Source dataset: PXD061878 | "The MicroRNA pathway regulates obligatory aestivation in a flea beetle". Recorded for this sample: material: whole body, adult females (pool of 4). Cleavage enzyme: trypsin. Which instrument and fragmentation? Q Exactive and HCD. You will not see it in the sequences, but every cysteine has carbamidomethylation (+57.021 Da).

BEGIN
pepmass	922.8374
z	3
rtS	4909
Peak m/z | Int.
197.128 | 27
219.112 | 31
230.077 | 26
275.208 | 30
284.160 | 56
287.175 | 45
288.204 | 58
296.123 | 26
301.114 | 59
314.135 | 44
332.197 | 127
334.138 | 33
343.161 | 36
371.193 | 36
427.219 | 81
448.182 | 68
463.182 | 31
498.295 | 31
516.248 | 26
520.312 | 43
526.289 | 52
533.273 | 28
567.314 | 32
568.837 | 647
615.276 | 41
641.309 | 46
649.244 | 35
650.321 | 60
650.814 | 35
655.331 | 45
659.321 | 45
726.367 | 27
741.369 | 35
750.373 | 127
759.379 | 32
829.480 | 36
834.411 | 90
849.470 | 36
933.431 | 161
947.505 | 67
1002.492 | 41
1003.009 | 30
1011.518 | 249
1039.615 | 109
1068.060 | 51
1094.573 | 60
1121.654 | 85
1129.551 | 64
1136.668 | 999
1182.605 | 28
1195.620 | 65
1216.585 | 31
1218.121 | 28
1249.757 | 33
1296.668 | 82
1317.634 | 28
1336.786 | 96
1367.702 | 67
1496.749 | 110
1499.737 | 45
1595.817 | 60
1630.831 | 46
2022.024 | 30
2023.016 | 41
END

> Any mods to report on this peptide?
No reportable modification.

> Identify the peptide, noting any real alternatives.
FGEEADGKVPVSTISIPPLGEILELR (99%)

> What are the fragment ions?
y10 (1136.668), y10++ (568.837), b9 (933.431), b15-H2O++ (750.373), y9 (1039.615), y12 (1336.786), b11 (1129.551), b13-H2O++ (650.321), y2 (288.204), int(PVS) (284.160), b16 (1630.831), b15-H2O (1499.737), b13++ (659.321), y9++ (520.312), y7 (829.480), b6 (649.244), b3 (334.138), y11 (1249.757), b15++ (759.379), b4 (463.182), int(PVSTI) (498.295), b12 (1216.585), b13 (1317.634), int(VP) (197.128)